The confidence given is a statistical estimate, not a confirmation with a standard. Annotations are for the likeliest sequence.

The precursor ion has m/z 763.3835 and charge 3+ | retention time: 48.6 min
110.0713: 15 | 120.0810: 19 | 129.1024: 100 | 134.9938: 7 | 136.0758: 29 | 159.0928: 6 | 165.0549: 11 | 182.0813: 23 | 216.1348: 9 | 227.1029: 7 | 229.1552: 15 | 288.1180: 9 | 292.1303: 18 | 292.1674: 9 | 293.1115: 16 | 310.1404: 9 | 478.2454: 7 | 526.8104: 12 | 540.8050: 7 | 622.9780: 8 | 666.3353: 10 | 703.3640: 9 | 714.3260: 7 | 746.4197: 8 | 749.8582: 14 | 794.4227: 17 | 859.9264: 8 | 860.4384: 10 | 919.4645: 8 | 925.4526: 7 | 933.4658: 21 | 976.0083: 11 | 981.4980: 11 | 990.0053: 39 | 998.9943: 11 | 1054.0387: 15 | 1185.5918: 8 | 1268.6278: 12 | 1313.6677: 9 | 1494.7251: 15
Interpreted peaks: 182.0813: y1 +Y; 310.1404: y2 +Q; 1268.6278: y10; 1494.7251: y12 +PE; 998.9943: y16++; 666.3353: y16+++; 292.1674: b2 +KY; 478.2454: b3 +W; 794.4227: b6 +TSK; 859.9264: b14++; 933.4658: b15++ +F; 990.0053: b16++ +L; 1054.0387: b17++ +Q; 292.1303: y2-H2O; 293.1115: y2-NH3; 981.4980: b16-NH3++; 216.1348: SK internal; 227.1029: PE internal; 120.0810: Imm-F; 136.0758: Imm-Y; 159.0928: Imm-W
Interpretation: KYWTSKPEPSTREQFLQY
Certainty: 99%
Calculated mass: 2287.1273 Da; Matched intensity: 53%; Cleavages seen: 8 of 17; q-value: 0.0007; Measured neutral mass: 2287.129 Da

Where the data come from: Species listed for the study: Escherichia coli and Homo sapiens. Experimental condition: strain: A549; material: cells. Prep note: protease digestion skipped. How were the spectra acquired? On Orbitrap Exploris 480, using HCD.